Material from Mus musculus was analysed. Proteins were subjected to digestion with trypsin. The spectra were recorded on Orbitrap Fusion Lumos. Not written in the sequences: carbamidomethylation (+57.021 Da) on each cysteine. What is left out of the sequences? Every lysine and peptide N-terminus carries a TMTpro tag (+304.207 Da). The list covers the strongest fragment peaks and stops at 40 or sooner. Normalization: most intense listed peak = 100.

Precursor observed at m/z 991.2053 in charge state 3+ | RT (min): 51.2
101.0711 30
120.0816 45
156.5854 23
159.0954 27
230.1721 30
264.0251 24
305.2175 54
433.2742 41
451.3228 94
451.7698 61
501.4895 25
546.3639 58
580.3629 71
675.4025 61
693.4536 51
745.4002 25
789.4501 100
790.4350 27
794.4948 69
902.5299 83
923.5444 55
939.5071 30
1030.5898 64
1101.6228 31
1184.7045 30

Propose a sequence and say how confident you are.
1) QIENLQATLGSQTSSWETLEK | almost certain, 99%

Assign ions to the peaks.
{"immonium Q": 101.07, "whole tag": 305.22, "b1": 433.27, "y1": 451.32, "b2": 546.36, "y2": 580.36, "b3": 675.40, "y3": 693.45, "b4": 789.45, "y4": 794.49, "b5": 902.53, "y5": 923.54, "b6": 1030.59, "b7": 1101.62}

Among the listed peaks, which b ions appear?
b1, b2, b3, b4, b5, b6 and b7.